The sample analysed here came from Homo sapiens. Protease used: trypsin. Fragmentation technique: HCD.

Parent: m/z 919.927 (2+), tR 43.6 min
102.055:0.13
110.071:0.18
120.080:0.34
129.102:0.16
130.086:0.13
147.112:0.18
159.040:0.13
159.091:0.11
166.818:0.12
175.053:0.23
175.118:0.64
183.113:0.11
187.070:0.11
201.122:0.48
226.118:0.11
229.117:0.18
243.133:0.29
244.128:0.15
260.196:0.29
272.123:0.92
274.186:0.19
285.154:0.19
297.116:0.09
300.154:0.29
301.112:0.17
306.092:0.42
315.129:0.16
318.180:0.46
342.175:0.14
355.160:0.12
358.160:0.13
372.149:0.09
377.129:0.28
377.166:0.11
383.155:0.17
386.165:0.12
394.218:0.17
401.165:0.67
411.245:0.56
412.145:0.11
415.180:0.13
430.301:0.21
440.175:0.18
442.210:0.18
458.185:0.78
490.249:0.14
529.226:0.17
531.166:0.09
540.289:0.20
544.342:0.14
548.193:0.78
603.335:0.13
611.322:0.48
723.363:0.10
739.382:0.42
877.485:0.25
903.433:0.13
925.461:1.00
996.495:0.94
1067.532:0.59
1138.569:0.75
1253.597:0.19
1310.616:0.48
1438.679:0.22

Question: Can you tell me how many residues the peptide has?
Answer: Peptide length = 17 residues.

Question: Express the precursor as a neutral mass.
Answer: Subtract 1.00728 from the m/z and multiply the result by 2: 1837.839 Da.

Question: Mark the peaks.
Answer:
| m/z | ion |
|---|---|
| 175.12 | y1 +R |
| 274.19 | y2 +V |
| 411.25 | y3 +H |
| 540.29 | y4 +E |
| 611.32 | y5 +A |
| 739.38 | y6 +Q |
| 925.46 | y7 +W |
| 996.50 | y8 +A |
| 1067.53 | y9 +A |
| 1138.57 | y10 +A |
| 1253.60 | y11 +D |
| 1310.62 | y12 +G |
| 1438.68 | y14 +GA |
| 159.04 | b1 +(+43.01)-D |
| 272.12 | b2 +L |
| 401.17 | b3 +E |
| 458.19 | b4 +G |
| 529.23 | b5 +A |
| 394.22 | y3-NH3 |
| 383.16 | b3-H2O |
| 440.18 | b4-H2O |
| 244.13 | a2 |
| 187.07 | internal-EG |
| 243.13 | internal-LE |
| 300.15 | internal-LEG |
| 301.11 | internal-GAGD |
| 315.13 | internal-EGAG |
| 102.06 | immonium E |
| 110.07 | immonium H |
| 159.09 | immonium W |

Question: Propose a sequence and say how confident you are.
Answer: (+43.01)-DLEGAGDAAAWQAEHVR, very high

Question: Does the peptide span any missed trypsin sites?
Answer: Zero.

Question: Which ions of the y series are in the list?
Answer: y1, y2, y3, y4, y5, y6, y7, y8, y9, y10, y11, y12 and y14.

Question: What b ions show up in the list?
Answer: b1, b2, b3, b4 and b5.

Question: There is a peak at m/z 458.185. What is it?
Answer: The peak at m/z 458.185 belongs to b4, i.e. the first 4 residues (DLEG), charge 1+.